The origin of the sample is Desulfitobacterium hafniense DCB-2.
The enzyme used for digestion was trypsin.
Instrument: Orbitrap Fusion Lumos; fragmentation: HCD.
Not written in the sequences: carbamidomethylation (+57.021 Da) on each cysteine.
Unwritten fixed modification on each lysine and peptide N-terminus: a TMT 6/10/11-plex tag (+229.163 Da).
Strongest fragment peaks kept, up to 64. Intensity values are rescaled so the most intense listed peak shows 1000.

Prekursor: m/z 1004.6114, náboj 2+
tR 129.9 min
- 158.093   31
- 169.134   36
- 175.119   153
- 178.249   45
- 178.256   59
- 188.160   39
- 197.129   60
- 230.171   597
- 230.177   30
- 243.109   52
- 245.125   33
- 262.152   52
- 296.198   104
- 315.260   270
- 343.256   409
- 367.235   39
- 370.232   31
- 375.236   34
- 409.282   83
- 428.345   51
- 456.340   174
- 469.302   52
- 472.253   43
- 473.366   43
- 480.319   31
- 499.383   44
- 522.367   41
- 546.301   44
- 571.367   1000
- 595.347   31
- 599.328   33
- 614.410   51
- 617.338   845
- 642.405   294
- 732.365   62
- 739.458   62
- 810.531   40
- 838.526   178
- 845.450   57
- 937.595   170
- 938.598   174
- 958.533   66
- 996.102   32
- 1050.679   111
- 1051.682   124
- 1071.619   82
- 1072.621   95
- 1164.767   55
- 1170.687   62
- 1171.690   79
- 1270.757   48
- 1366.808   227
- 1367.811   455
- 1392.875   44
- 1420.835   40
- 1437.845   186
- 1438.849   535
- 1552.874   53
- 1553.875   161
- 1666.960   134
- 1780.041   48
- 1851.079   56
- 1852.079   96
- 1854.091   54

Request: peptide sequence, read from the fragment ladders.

The 2+ precursor ion, m/z 1004.6114, has neutral mass 2007.208 Da.

y series (read from the C-terminus; start 19.018, water plus a proton):
y1 175.119: +156.101 = R
y2 262.152: +87.033 = S
y3 375.236: +113.084 = L/I
y5 546.301: +171.065 = a gap, perhaps G + N
y6 617.338: +71.037 = A
y7 732.365: +115.027 = D
y8 845.450: +113.085 = L/I
y9 958.533: +113.083 = L/I
y10 1071.619: +113.086 = L/I
y11 1170.687: +99.068 = V
y13 1366.808: +196.121 = a gap, perhaps P + V
y14 1437.845: +71.037 = A
y15 1552.874: +115.029 = D
Delta (MH+ - last y): 455.34 = a mass that would fit L/I + L/I, after taking off the terminal +229.16

Reading the b ions from the N-terminus, with a proton (1.007) as the start:
b1 343.256: +342.249 = L/I with the terminal +229.16
b2 456.340: +113.084 = L/I
b3 571.367: +115.027 = D
b4 642.405: +71.038 = A
b5 739.458: +97.053 = P
b6 838.526: +99.068 = V
b7 937.595: +99.069 = V
b8 1050.679: +113.084 = L/I

Partial sequence: LLDAPVVLLLDA<gap 171.065>LSR. Leu and Ile weigh the same, so both are written L.

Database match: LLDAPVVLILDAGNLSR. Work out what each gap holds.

171.065 = GN (calculated 171.064)
The whole peptide comes to 2007.193 Da, against 2007.208 measured.

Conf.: near certain, 99%
Annotation:
b3: 571.367
y6: 617.338
intact tag: 230.171
b1: 343.256
b4: 642.405
a1: 315.260
y13: 1366.808
y14: 1437.845
b6: 838.526
b2: 456.340
b7+i: 938.598
b7: 937.595
y1: 175.119
b8+i: 1051.682
b8: 1050.679
int(PVV): 296.198
y10+i: 1072.621
int(PVVL): 409.282
y10: 1071.619
y11+i: 1171.690
y9: 958.533
b5: 739.458
y11: 1170.687
y7: 732.365
int(PV): 197.129
y8: 845.450
y15: 1552.874
int(AGN): 243.109
y2: 262.152
a2: 428.345
a4: 614.410
y5: 546.301
y4-NH3: 472.253
int(PVVLI): 522.367
a6: 810.531
int(APVV): 367.235
int(PV-CO): 169.134
y3: 375.236
y6-H2O: 599.328
y2-NH3: 245.125
precursor-NH3²⁺: 996.102
y1-NH3: 158.093